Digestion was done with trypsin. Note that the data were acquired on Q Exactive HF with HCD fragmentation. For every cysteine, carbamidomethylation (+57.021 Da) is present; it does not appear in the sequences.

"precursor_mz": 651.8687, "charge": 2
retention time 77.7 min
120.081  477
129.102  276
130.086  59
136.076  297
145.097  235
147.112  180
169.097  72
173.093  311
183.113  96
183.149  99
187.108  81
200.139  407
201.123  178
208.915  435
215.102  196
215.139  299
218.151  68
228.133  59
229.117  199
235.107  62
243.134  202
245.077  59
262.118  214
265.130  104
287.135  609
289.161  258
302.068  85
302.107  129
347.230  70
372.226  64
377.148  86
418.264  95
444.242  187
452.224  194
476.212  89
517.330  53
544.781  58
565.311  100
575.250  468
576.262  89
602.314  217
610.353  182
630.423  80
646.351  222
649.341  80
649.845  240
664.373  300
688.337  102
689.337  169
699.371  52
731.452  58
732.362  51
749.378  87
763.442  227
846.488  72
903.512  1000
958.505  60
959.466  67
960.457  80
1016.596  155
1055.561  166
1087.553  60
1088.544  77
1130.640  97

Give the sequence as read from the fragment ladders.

The precursor m/z of 651.8687 at charge 2+ translates to a neutral mass of 1301.723 Da.

y ladder from the C-terminus, baseline water + proton = 19.018:
y1 147.112: +128.094 = K
y3 347.230: +200.118 = a gap that fits L/I + S, or T + V (order open)
y4 418.264: +71.034 = A
y5 517.330: +99.066 = V
y6 630.423: +113.093 = L/I
y7 731.452: +101.029 = T
y8 846.488: +115.036 = D
y9 903.512: +57.024 = G
y10 1016.596: +113.084 = L/I
y11 1130.640: +114.044 = N
Spacing between the final y ion and MH+: 172.09 = a gap that fits A + T (order open)

b ladder (N-terminus first), start = proton (1.007):
b2 173.093: +172.086 = a gap that fits A + T (order open)
b3 287.135: +114.042 = N

Combined: [172.086 Da]NLGDTLVA[200.118 Da]K. These steps give only the mass of each gap. L = Leu or Ile.

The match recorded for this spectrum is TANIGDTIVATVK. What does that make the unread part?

Gap 172.086 -> TA (172.085)
Gap 200.118 -> TV (200.116)
The peptide's calculated mass is 1301.719 Da.

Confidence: 99%
Fragment assignments: y1 at 147.112, y3 at 347.230, y4 at 418.264, y5 at 517.330, y6 at 630.423, y7 at 731.452, y8 at 846.488, y9 at 903.512, y10 at 1016.596, y11 at 1130.640, b2 at 173.093, b3 at 287.135, y1-H2O at 129.102, y1-NH3 at 130.086, a2 at 145.097